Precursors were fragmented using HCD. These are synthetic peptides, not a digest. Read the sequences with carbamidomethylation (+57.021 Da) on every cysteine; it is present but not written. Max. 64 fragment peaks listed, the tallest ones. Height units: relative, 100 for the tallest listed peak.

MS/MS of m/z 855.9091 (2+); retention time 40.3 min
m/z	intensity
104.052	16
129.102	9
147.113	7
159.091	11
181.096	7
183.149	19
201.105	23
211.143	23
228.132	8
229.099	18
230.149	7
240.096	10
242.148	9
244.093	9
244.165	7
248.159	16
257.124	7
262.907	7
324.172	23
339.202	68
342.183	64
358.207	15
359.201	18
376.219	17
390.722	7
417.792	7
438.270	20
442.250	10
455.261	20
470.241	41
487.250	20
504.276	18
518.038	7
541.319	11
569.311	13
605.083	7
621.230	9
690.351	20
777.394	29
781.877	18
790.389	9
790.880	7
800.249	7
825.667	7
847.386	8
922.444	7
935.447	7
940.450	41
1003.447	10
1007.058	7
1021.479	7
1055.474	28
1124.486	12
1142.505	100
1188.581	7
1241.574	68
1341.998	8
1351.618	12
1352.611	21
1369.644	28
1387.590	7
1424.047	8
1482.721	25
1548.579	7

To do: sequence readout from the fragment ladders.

The precursor has m/z 855.9091 and charge 2+, which gives a neutral mass of 1709.804 Da.

y ions: C-terminus first, starting mass water plus a proton (19.018):
y1 147.113: +128.095 = K
y2 248.159: +101.046 = T
y3 376.219: +128.060 = Q
y4 504.276: +128.057 = Q
y5 690.351: +186.075 = W
y6 777.394: +87.043 = S
y7 940.450: +163.056 = Y
y8 1055.474: +115.024 = D
y9 1142.505: +87.031 = S
y10 1241.574: +99.069 = V
y11 1369.644: +128.070 = Q
y12 1482.721: +113.077 = L/I
Last y ion to whole peptide (MH+): 228.09 = maybe M + P, or N + N; order not shown

Reading from the N-terminal end, the b series starts at a proton (1.007):
b2 229.099: +228.092 = maybe D + L/I, or E + V, or M + P, or N + N; order not shown
b3 342.183: +113.084 = L/I
b4 470.241: +128.058 = Q
b5 569.311: +99.070 = V

Reading, N- to C-terminus: (228.092 Da)LQVSDYSWQQTK (unresolved stretches are given as masses). I and L are not distinguished.

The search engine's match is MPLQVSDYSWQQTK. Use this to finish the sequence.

MP accounts for the 228.092 gap (calc. 228.093).
Its calculated mass is 1709.808 Da, and the precursor gives 1709.804.

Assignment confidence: high
Fragment matches: 104.052 (imm M) | 129.102 (y1-H2O) | 147.113 (y1) | 159.091 (imm W) | 183.149 (internal PL-CO) | 201.105 (a2) | 211.143 (internal PL) | 228.132 (internal QV) | 229.099 (b2) | 230.149 (y2-H2O) | 242.148 (internal LQ) | 248.159 (y2) | 257.124 (internal QQ) | 324.172 (b3-H2O) | 339.202 (internal PLQ) | 342.183 (b3) | 358.207 (y3-H2O) | 376.219 (y3) | 438.270 (internal PLQV) | 442.250 (a4) | 470.241 (b4) | 487.250 (y4-NH3) | 504.276 (y4) | 541.319 (a5) | 569.311 (b5) | 690.351 (y5) | 777.394 (y6) | 781.877 (y13-NH3^2+) | 790.389 (y13^2+) | 847.386 (parent-NH3^2+) | 922.444 (y7-H2O) | 940.450 (y7) | 1003.447 (b9-H2O) | 1055.474 (y8) | 1124.486 (y9-H2O) | 1142.505 (y9) | 1241.574 (y10) | 1351.618 (y11-H2O) | 1352.611 (y11-NH3) | 1369.644 (y11) | 1482.721 (y12)